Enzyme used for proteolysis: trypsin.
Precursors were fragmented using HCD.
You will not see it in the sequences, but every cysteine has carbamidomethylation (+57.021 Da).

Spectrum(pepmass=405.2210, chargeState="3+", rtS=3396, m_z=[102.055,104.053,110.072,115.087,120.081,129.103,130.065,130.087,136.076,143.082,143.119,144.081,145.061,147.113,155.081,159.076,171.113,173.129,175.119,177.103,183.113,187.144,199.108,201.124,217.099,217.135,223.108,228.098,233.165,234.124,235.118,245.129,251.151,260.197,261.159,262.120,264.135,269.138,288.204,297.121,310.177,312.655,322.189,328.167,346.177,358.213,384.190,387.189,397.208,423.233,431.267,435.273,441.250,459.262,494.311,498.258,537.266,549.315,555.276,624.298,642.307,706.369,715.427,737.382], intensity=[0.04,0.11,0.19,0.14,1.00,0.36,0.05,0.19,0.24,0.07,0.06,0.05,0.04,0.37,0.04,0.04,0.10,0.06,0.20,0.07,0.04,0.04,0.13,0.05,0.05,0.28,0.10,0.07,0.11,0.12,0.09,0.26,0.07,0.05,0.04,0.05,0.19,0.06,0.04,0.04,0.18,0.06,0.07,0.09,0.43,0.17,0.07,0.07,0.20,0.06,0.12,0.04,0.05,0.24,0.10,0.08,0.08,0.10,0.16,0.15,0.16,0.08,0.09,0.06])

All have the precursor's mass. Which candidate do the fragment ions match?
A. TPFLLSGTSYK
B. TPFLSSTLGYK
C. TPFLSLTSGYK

TPFLLSGTSYK (A). In terms of matched b and y ions, the counts are 9 for A, 5 for B and 6 for C.

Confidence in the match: confident
Peaks accounted for: 120.08 is imm F, 129.10 is y1-H2O, 130.09 is y1-NH3, 136.08 is imm Y, 145.06 is internal-SG, 147.11 is y1, 159.08 is internal-GT, 171.11 is a2, 173.13 is internal-LS-CO, 183.11 is internal-LS-H2O, 199.11 is b2, 201.12 is internal-LS, 217.14 is internal-PF-CO, 233.17 is internal-FL-CO, 245.13 is internal-PF, 261.16 is internal-FL, 269.14 is y5-H2O 2+, 310.18 is y2, 312.66 is y6-H2O 2+, 328.17 is b3-H2O, 346.18 is b3, 358.21 is internal-PFL, 397.21 is y3, 431.27 is a4, 441.25 is b4-H2O, 459.26 is b4, 498.26 is y4, 537.27 is y5-H2O, 555.28 is y5, 624.30 is y6-H2O, 642.31 is y6, 737.38 is y7-H2O